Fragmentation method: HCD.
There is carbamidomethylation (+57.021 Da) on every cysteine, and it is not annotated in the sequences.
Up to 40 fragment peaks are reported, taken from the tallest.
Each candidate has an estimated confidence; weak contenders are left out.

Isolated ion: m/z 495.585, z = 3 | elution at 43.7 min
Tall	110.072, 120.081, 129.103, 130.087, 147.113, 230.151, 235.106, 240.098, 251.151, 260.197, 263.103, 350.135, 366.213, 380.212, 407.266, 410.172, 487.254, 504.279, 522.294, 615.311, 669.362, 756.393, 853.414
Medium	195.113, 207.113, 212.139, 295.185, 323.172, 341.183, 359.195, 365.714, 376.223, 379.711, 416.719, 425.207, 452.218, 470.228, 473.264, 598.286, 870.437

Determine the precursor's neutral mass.
(m/z − 1.00728) × 3 = 1483.733 Da.

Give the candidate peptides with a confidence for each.
KTEQQNSFDFLK
Reliability: very high, 99%

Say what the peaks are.
imm. F 120.081
y1-H2O 129.103
y1-NH3 130.087
y1 147.113
internal SF-CO 207.113
b2-H2O 212.139
b2 230.151
internal SF 235.106
y2 260.197
internal FD 263.103
b3-H2O 341.183
internal SFD 350.135
b3 359.195
y3 407.266
internal FDF 410.172
b4-NH3 470.228
b4 487.254
y4-H2O 504.279
y4 522.294
b5-NH3 598.286
b5 615.311
y5 669.362
y6 756.393
y7-NH3 853.414
y7 870.437

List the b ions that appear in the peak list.
b2, b3, b4 and b5.

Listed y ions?
y1, y2, y3, y4, y5, y6 and y7.

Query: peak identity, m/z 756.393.
The peak at m/z 756.393 is y6: the last 6 residues (SFDFLK), charge 1+.

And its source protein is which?
E3 ubiquitin-protein ligase TRIM69 (TRIM69, Q86WT6), residues 260 to 271.